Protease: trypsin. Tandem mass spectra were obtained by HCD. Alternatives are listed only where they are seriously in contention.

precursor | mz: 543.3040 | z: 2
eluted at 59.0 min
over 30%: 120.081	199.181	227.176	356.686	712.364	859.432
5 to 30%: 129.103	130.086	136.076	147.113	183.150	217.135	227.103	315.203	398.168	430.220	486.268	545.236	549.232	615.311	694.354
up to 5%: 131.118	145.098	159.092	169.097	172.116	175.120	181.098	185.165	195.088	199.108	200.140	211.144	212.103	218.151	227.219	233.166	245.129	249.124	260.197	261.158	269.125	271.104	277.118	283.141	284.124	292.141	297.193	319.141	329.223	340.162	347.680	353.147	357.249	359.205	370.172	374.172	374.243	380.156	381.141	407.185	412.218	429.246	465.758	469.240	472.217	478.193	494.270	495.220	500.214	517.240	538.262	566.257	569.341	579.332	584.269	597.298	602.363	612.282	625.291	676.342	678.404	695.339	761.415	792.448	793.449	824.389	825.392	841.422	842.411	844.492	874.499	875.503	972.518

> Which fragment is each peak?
{"147.113": "y_1", "218.151": "y_2", "315.203": "y_3", "429.246": "y_4", "486.268": "y_5", "615.311": "y_6", "712.364": "y_7", "356.686": "y_7++", "859.432": "y_8", "430.220": "y_8++", "972.518": "y_9", "227.176": "b_2", "374.243": "b_3", "129.103": "y_1-H2O", "130.086": "y_1-NH3", "200.140": "y_2-H2O", "297.193": "y_3-H2O", "412.218": "y_4-NH3", "469.240": "y_5-NH3", "597.298": "y_6-H2O", "694.354": "y_7-H2O", "695.339": "y_7-NH3", "347.680": "y_7-H2O++", "841.422": "y_8-H2O", "842.411": "y_8-NH3", "199.181": "a_2", "169.097": "int(PA)", "199.108": "int(PE-CO)", "212.103": "int(NP)", "217.135": "int(FP-CO)", "227.103": "int(PE)", "233.166": "int(LF-CO)", "245.129": "int(FP)", "261.158": "int(LF)", "269.125": "int(GNP)", "283.141": "int(NPA)", "284.124": "int(PEG)", "340.162": "int(GNPA)", "374.172": "int(FPE)", "398.168": "int(PEGN)", "495.220": "int(PEGNP)", "566.257": "int(PEGNPA)", "120.081": "imm F"}

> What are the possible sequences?
LLFPEGNPAK - 0.99

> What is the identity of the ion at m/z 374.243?
The peak at m/z 374.243 is the ion b_3, which here means the first 3 residues (LLF), charge 1+.